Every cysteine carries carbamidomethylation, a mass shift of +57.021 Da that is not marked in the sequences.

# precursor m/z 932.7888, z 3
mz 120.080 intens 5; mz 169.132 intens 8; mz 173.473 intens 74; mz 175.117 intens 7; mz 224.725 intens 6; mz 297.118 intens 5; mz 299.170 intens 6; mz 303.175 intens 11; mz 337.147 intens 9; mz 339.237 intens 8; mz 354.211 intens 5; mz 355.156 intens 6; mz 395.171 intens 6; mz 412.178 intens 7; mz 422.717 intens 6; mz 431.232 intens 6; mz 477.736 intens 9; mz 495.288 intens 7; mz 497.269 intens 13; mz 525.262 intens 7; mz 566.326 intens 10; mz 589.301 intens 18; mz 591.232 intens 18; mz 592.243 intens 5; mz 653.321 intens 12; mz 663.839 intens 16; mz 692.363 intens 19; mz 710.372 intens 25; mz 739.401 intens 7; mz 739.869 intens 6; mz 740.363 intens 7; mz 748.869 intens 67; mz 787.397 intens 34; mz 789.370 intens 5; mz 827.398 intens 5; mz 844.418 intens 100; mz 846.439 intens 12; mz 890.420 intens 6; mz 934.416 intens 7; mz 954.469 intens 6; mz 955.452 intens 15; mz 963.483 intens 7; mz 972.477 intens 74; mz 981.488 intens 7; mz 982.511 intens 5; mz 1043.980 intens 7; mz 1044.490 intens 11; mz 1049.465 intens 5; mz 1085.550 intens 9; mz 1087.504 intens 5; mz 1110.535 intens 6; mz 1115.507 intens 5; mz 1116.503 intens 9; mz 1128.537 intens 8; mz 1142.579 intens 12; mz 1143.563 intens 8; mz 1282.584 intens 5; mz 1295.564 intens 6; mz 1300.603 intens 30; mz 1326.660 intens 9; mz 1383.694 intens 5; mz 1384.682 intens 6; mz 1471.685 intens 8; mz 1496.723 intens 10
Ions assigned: 175.117 y1 +R, 303.175 y3 +GA, 431.232 y4 +Q, 589.301 y6 +GT, 787.397 y8 +PT, 844.418 y9 +G, 422.717 y9^2+, 972.477 y10 +Q, 1085.550 y11 +I, 1142.579 y12 +G, 1326.660 y14 +PS, 663.839 y14^2+, 1383.694 y15 +G, 1496.723 y16 +P[Oxidation], 748.869 y16^2+, 1043.980 y22^2+, 1087.504 y23^2+ +S, 495.288 b6, 566.326 b7 +A, 710.372 b9 +GS, 981.488 b12 +P[Oxidation]GT, 1300.603 b15 +FGD, 827.398 y9-17, 954.469 y10-18, 955.452 y10-17, 477.736 y10-18^2+, 739.869 y16-18^2+, 740.363 y16-17^2+, 692.363 b9-18, 963.483 b12-18, 1110.535 b13-18, 1282.584 b15-18, 299.170 internal GIQ, 355.156 internal P[Oxidation]GPS, 412.178 internal P[Oxidation]GPSG, 525.262 internal P[Oxidation]GPSGI, 591.232 internal P[Oxidation]GTFGD, 120.080 imm(F), 1044.490 y22^2+ isotope
Top hit: LGPVGAAGSP[Oxidation]GTFGDP[Oxidation]GPSGIQGPTGTQGAR
ID confidence: leaning, 70%
Other possibilities: none in contention

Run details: The specimen is from Labeo rohita. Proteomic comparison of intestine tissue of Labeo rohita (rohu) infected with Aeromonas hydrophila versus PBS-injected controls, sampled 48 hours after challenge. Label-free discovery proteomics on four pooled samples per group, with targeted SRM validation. Sample conditions: material: intestine tissue; treatment: vehicle (PBS injection); time: 48 hours post infection. Enzymatic digestion was performed using trypsin. Mass spectrometer Orbitrap Fusion, fragmentation HCD.